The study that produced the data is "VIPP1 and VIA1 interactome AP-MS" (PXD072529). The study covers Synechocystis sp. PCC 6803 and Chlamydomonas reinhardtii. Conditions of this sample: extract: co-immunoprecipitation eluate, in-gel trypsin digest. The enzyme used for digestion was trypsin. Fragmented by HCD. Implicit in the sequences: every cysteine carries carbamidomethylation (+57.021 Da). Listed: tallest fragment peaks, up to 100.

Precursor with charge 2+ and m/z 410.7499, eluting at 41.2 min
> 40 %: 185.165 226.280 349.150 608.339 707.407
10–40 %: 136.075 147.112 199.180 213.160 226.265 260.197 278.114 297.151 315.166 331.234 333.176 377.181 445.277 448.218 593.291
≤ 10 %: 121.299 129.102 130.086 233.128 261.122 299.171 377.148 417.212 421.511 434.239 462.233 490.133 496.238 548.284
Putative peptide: IVYNALK
P(correct): 99%
Chemical formula: C39H65N9O10
Calculated monoisotopic mass: 819.4854 Da
Precursor error: -0.2 ppm
Intensity explained: 68%
Bonds covered: 6 of 6
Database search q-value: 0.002
Observed mass: 819.485 Da
Ion assignments: y1-H2O = 129.102 | y1-NH3 = 130.086 | immonium Y = 136.075 | y1 = 147.112 | a2 = 185.165 | b2 = 213.160 | y2 = 260.197 | internal YN = 278.114 | internal NAL = 299.171 | y3 = 331.234 | internal YNA = 349.150 | internal VYN = 377.181 | y4 = 445.277 | internal VYNA = 448.218 | internal YNAL = 462.233 | y5 = 608.339 | y6 = 707.407